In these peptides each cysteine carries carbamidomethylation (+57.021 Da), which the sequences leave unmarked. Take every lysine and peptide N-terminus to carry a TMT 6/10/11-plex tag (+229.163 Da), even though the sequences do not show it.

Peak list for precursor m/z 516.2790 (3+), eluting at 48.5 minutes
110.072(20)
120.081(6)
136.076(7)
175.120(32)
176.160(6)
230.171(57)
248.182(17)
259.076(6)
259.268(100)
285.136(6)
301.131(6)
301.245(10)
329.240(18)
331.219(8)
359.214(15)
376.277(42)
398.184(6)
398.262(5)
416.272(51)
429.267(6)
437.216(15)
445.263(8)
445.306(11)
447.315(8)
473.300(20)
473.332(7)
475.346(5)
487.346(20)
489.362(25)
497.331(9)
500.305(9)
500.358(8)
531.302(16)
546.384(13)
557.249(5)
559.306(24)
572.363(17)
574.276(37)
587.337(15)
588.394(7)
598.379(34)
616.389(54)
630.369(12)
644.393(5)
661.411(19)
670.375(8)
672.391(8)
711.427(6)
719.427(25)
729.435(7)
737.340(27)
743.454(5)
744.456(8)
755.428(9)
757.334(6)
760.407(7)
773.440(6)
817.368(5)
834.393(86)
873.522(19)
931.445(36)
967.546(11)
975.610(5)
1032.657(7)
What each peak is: 175.120 y1, 437.216 y3, 574.276 y4, 737.340 y5, 834.393 y6, 931.445 y7, 329.240 b1, 416.272 b2, 616.389 b4, 557.249 y4-17, 817.368 y6-17, 398.262 b2-18, 497.331 b3-18, 598.379 b4-18, 301.245 a1, 487.346 a3, 588.394 a4, 285.136 int(HF), 301.131 int(YH), 398.184 int(PYH), 757.334 int(PPYHFD), 110.072 imm(H), 120.081 imm(F), 136.076 imm(Y), 230.171 cleaved tag
Putative peptide: VSVTPPYHFDR
Confidence: 0.99
Chemical formula: C69[13C]4H108N17[15N]O19 | Theoretical neutral mass: 1545.8143 Da | Explained intensity: 50% | Bonds covered: 8 of 10 | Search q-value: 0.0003 | Protein's organism: Bacillus subtilis | Neutral mass: 1545.815 Da | Residues the ladder does not order: V3-T4, F9-D10
Looks chimeric with: VSDVILR, 2+, precursor 515.83. Ions: 500.358 y4, 531.302 b3, 630.369 b4, 743.454 b5

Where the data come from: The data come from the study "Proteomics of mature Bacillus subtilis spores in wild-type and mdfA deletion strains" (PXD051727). The analysed material came from Bacillus subtilis PY79. The study asks how metabolic differentiation during sporulation, which depends on the mdfA (yjbA) gene, affects the proteome of mature Bacillus subtilis spores. Wild-type and mdfA deletion spores were labelled with two TMT10plex tags (129C and 130N), combined, and split into eight high-pH reversed-phase fractions. Sample conditions: strain: PY79; material: mature spores; extract: high pH reversed-phase peptide fraction; fraction: 4. The enzyme used for digestion was trypsin. The peptides were measured on Orbitrap Fusion.